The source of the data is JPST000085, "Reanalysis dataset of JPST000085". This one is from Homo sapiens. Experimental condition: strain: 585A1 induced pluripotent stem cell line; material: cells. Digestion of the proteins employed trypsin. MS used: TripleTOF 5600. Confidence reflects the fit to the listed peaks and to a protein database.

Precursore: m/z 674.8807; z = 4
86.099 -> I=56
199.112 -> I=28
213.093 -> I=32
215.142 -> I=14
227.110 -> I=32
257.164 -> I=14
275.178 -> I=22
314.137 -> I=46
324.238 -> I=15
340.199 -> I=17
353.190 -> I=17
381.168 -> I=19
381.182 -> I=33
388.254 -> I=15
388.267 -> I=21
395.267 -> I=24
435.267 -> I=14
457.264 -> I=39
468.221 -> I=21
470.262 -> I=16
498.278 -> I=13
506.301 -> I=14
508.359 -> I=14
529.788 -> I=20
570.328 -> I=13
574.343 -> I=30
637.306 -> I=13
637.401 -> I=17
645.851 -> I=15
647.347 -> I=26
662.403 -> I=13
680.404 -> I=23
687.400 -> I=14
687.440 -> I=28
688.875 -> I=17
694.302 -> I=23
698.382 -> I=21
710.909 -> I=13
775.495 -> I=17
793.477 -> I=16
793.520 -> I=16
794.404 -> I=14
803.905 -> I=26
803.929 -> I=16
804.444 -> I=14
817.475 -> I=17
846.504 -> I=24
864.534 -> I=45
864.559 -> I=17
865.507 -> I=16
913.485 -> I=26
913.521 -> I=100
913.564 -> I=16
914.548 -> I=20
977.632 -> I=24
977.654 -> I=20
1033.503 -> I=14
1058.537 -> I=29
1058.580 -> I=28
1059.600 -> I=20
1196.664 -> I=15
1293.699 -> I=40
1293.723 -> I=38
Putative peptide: ELVQPLLALLPDTPGPEPELWLQK (prob. 0.90)
Modified residues: none
Formula: C127H202N28O36
Calculated monoisotopic mass: 2695.4837 Da
Mass error: +3.7 ppm
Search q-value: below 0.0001
Organism: Homo sapiens
Neutral mass: 2695.494 Da
Residues the ladder does not order: E1-Q4, P5-L6, P11-T13, P14-E17, P18-L20, Q23-K24
Peaks accounted for: y7 at 913.521; imm. L/I at 86.099; int. PDT at 314.137; b8 at 864.534; y11 at 1293.699; y7^2+ at 457.264; int. PGPE at 381.182; y4 at 574.343; y11^2+ at 647.347; y14^2+ at 803.905; b8-H2O at 846.504; int. PLLA at 395.267; b6 at 680.404; y2 at 275.178; y12-H2O^2+ at 688.875; b4 at 470.262; b7 at 793.477; y3 at 388.254; a2 at 215.142; y2-H2O at 257.164; b6-H2O at 662.403